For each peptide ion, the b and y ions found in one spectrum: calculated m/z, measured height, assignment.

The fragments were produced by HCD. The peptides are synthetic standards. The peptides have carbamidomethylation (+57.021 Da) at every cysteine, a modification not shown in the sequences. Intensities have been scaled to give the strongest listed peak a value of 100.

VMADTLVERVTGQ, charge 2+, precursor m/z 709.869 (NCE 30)
MZ:147.076 | relInt:39 | annotation:y1
MZ:204.098 | relInt:38 | annotation:y2
MZ:231.116 | relInt:94 | annotation:b2
MZ:302.153 | relInt:19 | annotation:b3
MZ:305.146 | relInt:20 | annotation:y3
MZ:404.214 | relInt:4 | annotation:y4
MZ:417.180 | relInt:17 | annotation:b4
MZ:451.259 | relInt:1 | annotation:y8++
MZ:501.783 | relInt:1 | annotation:y9++
MZ:508.266 | relInt:5 | annotation:b9++
MZ:518.228 | relInt:10 | annotation:b5
MZ:557.800 | relInt:1 | annotation:b10++
MZ:559.296 | relInt:1 | annotation:y10++
MZ:560.315 | relInt:23 | annotation:y5
MZ:594.815 | relInt:1 | annotation:y11++
MZ:608.324 | relInt:1 | annotation:b11++
MZ:631.312 | relInt:13 | annotation:b6
MZ:636.834 | relInt:3 | annotation:b12++
MZ:660.335 | relInt:2 | annotation:y12++
MZ:689.358 | relInt:64 | annotation:y6
MZ:730.380 | relInt:3 | annotation:b7
MZ:788.426 | relInt:100 | annotation:y7
MZ:901.510 | relInt:46 | annotation:y8
MZ:1002.558 | relInt:40 | annotation:y9
MZ:1015.524 | relInt:11 | annotation:b9
MZ:1114.593 | relInt:13 | annotation:b10
MZ:1117.585 | relInt:39 | annotation:y10
MZ:1188.622 | relInt:87 | annotation:y11
MZ:1215.640 | relInt:14 | annotation:b11
MZ:1272.662 | relInt:8 | annotation:b12
MZ:1319.662 | relInt:8 | annotation:y12

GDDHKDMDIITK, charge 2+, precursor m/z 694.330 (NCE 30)
MZ:147.113 | relInt:64 | annotation:y1
MZ:248.160 | relInt:100 | annotation:y2
MZ:425.142 | relInt:14 | annotation:b4
MZ:474.329 | relInt:21 | annotation:y4
MZ:514.211 | relInt:23 | annotation:b9++
MZ:550.792 | relInt:76 | annotation:y9++
MZ:608.306 | relInt:54 | annotation:y10++
MZ:835.423 | relInt:18 | annotation:y7
MZ:914.331 | relInt:21 | annotation:b8
MZ:963.518 | relInt:19 | annotation:y8
MZ:1027.415 | relInt:44 | annotation:b9
MZ:1140.499 | relInt:24 | annotation:b10

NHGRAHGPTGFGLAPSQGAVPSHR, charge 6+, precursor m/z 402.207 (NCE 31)
MZ:175.119 | relInt:16 | annotation:y1
MZ:244.121 | relInt:1 | annotation:b7+++
MZ:248.635 | relInt:36 | annotation:y4++
MZ:252.109 | relInt:11 | annotation:b2
MZ:298.169 | relInt:4 | annotation:y5++
MZ:312.178 | relInt:8 | annotation:y2
MZ:329.162 | relInt:2 | annotation:b10+++
MZ:337.168 | relInt:4 | annotation:b6++
MZ:362.198 | relInt:2 | annotation:y7++
MZ:365.678 | relInt:27 | annotation:b7++
MZ:397.192 | relInt:3 | annotation:b12+++
MZ:399.210 | relInt:18 | annotation:y3
MZ:414.205 | relInt:3 | annotation:b8++
MZ:426.228 | relInt:1 | annotation:y8++
MZ:426.230 | relInt:1 | annotation:y13+++
MZ:464.728 | relInt:6 | annotation:b9++
MZ:465.232 | relInt:4 | annotation:b4
MZ:469.744 | relInt:2 | annotation:y9++
MZ:493.239 | relInt:40 | annotation:b10++
MZ:496.263 | relInt:100 | annotation:y4
MZ:518.270 | relInt:6 | annotation:y10++
MZ:536.269 | relInt:3 | annotation:b5
MZ:553.789 | relInt:4 | annotation:y11++
MZ:566.773 | relInt:14 | annotation:b11++
MZ:595.284 | relInt:76 | annotation:b12++
MZ:638.322 | relInt:6 | annotation:b20+++
MZ:638.841 | relInt:2 | annotation:y13++
MZ:651.826 | relInt:15 | annotation:b13++
MZ:666.368 | relInt:5 | annotation:y6
MZ:673.328 | relInt:9 | annotation:b6
MZ:687.345 | relInt:6 | annotation:b14++
MZ:723.390 | relInt:16 | annotation:y7
MZ:730.349 | relInt:10 | annotation:b7
MZ:851.448 | relInt:3 | annotation:y8
MZ:938.480 | relInt:8 | annotation:y9

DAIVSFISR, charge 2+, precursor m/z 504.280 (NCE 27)
MZ:175.119 | relInt:2 | annotation:y1
MZ:187.071 | relInt:18 | annotation:b2
MZ:262.151 | relInt:3 | annotation:y2
MZ:300.155 | relInt:37 | annotation:b3
MZ:354.706 | relInt:1 | annotation:y6++
MZ:375.235 | relInt:4 | annotation:y3
MZ:399.224 | relInt:5 | annotation:b4
MZ:411.248 | relInt:2 | annotation:y7++
MZ:486.256 | relInt:1 | annotation:b5
MZ:522.303 | relInt:14 | annotation:y4
MZ:609.336 | relInt:83 | annotation:y5
MZ:708.404 | relInt:100 | annotation:y6
MZ:821.488 | relInt:14 | annotation:y7